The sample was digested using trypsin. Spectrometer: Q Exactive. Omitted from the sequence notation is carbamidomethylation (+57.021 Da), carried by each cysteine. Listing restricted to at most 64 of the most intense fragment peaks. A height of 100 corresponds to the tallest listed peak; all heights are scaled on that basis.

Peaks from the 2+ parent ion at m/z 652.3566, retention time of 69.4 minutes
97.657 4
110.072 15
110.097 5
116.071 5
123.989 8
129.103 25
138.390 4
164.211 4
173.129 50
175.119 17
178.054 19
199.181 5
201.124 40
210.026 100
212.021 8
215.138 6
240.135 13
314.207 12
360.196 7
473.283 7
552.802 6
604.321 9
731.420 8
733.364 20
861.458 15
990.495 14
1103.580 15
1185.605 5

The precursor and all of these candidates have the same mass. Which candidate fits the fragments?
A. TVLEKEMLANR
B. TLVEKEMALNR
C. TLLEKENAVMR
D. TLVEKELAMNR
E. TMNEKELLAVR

Option A. Matched b and y ions by option: 10 for A, 8 for B, 2 for C, 7 for D and 1 for E.

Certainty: almost certain
Marked peaks: y1 at 175.119, y3 at 360.196, y4 at 473.283, y5 at 604.321, y6 at 733.364, y7 at 861.458, y8 at 990.495, y9 at 1103.580, b2 at 201.124, b3 at 314.207, a2 at 173.129